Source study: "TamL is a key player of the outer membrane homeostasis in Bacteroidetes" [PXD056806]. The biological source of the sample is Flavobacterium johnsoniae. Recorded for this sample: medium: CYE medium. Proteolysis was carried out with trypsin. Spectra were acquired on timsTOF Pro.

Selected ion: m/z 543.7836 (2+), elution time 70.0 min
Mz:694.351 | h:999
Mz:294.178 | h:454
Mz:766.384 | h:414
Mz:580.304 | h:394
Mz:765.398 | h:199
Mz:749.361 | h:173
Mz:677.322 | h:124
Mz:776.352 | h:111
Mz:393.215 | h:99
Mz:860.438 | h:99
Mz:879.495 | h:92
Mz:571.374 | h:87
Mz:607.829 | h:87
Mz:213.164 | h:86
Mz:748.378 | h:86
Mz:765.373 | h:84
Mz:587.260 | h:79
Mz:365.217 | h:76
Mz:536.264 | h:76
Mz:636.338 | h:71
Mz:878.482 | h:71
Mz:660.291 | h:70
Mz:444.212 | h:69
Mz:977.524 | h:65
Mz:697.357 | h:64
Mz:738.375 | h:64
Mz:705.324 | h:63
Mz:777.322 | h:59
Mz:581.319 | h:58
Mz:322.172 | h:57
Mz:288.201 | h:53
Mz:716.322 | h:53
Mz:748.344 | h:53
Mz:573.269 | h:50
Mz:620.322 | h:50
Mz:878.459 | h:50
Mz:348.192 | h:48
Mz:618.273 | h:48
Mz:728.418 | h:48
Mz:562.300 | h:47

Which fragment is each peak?
y4 (580.304), y5 (694.351), y6 (765.398), y7 (878.482), b3 (322.172), b4 (393.215), y4-H2O (562.300), y5-NH3 (677.322), b7-NH3 (766.384), a3 (294.178), a4 (365.217)

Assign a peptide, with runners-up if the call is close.
[Gln->pyro-Glu]-QPLANYLER (prob. 99%)

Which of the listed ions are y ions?
y4, y5, y6 and y7.

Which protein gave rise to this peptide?
TonB-dependent receptor (BKM63_19530, A0A1J7BN65), residues 202 to 210; number of other genes with the same peptide: 1.

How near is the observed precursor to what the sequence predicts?
m/z calculated: 543.7826. Resulting error: +1.9 ppm.

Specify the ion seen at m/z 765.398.
That's y6 at m/z 765.398, in other words the last 6 residues (ANYLER), charge 1+.